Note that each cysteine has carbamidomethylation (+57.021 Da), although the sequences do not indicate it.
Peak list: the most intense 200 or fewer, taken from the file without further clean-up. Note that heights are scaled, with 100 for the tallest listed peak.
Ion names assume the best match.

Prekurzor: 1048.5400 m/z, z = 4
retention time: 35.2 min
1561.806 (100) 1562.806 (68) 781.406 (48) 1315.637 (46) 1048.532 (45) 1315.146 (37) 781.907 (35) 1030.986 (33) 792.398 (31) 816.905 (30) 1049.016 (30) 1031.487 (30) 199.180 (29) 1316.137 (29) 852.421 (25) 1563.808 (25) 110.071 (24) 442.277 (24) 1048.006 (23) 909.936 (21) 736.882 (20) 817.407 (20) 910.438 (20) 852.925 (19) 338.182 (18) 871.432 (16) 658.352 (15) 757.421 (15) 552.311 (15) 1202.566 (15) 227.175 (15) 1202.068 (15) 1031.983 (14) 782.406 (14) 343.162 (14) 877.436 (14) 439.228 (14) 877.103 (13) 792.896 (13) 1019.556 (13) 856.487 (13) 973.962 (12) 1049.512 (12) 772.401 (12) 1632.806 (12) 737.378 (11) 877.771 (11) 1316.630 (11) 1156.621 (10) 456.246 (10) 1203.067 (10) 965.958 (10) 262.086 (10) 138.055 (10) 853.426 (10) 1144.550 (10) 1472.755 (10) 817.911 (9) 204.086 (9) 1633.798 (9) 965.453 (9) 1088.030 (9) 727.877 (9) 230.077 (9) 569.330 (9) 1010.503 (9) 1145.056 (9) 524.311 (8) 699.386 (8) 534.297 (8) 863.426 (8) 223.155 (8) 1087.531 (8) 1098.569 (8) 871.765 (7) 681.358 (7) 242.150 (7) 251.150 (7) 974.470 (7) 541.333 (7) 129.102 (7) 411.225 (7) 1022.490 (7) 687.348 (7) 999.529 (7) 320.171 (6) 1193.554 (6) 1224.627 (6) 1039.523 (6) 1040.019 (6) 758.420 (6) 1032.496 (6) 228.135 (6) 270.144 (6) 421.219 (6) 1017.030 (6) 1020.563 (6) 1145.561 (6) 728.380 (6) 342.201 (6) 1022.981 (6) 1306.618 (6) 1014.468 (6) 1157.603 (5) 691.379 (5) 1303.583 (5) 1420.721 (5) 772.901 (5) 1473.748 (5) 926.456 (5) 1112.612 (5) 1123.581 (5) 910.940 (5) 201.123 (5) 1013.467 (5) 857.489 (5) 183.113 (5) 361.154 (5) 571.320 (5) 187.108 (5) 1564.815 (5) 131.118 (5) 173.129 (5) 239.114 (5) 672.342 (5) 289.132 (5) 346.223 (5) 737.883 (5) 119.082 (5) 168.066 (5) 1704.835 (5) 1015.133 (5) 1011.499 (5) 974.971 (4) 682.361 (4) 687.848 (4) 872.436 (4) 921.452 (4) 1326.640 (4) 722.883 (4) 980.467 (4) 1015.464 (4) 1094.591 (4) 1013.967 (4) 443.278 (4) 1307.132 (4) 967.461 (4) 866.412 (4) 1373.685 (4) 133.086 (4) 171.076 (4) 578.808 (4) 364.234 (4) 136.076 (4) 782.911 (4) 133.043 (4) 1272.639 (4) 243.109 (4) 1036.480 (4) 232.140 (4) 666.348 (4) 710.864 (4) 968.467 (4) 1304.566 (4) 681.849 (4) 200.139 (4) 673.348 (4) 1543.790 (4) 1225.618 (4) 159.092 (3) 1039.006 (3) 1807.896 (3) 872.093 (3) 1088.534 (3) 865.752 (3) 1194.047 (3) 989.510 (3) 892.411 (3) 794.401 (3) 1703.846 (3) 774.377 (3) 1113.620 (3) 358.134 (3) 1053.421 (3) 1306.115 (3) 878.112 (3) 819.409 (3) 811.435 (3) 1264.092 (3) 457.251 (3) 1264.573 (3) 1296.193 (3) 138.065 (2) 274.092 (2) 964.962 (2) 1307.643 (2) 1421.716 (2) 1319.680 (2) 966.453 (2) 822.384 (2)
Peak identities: imm(H) (110.071); imm(Y) (136.076); int. AVG (228.135); y2 (232.140); a2 (242.150); b2 (270.144); int. SHL-H2O (320.171); int. SHL (338.182); int. LLD (342.201); int. LDN (343.162); int. NQD (358.134); int. SHLT (439.228); y4 (442.277); y4 isotope (443.278); int. LLDN (456.246); int. LLDN isotope (457.251); y5 (571.320); y10++ (578.808); y6 (658.352); y12++ (710.864); y7 (757.421); y7 isotope (758.420); y14++ (816.905); y14++ isotope (817.407); y14++ 2nd isotope (817.911); y15++ (852.421); y15++ isotope (852.925); y15++ 2nd isotope (853.426); y8 (856.487); y8 isotope (857.489); y23+++ (877.103); y23+++ isotope (877.436); y23+++ 2nd isotope (877.771); y23+++ 3rd isotope (878.112); y16++ (909.936); y16++ isotope (910.438); y16++ 2nd isotope (910.940); y17-H2O++ (964.962); y17-NH3++ (965.453); y17-NH3++ isotope (965.958); y17-NH3++ 2nd isotope (966.453); y17++ (973.962); y17++ isotope (974.470); y17++ 2nd isotope (974.971); y9 (1019.556); y9 isotope (1020.563); y18++ (1030.986); y18++ isotope (1031.487); y18++ 2nd isotope (1031.983); precursor++++ (1048.532); y19++ (1087.531); y19++ isotope (1088.030); y19++ 2nd isotope (1088.534); y20++ (1144.550); y20++ isotope (1145.056); y20++ 2nd isotope (1145.561); y10 (1156.621); y21-NH3++ (1193.554); y21-NH3++ isotope (1194.047); y21++ (1202.068); y21++ isotope (1202.566); y21++ 2nd isotope (1203.067); y23++ (1315.146); y23++ isotope (1315.637); y23++ 2nd isotope (1316.137); y23++ 3rd isotope (1316.630); y11 (1319.680); y12 (1420.721); y12 isotope (1421.716); y14 (1632.806); y14 isotope (1633.798); y15 (1703.846); y15 isotope (1704.835)
Rank 1: [Acetyl]-VQEVRDSHLTAVGKLLDNLNQDAPDTYHYVVSEPLGR
Estimated confidence: 90%
Modifications: acetylation on the N-terminus; Share of listed intensity explained: 45%; Taxon: Homo sapiens

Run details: The analysed material came from Homo sapiens. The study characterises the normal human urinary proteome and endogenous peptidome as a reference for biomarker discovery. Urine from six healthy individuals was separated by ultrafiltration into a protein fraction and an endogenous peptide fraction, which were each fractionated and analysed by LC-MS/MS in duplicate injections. Experimental condition: material: urine; clinical group: healthy; extract: protein fraction (ultrafiltration retentate, digested); fraction: fraction 6; method: LC-MS/MS, Q Exactive. Fragmentation mode: HCD.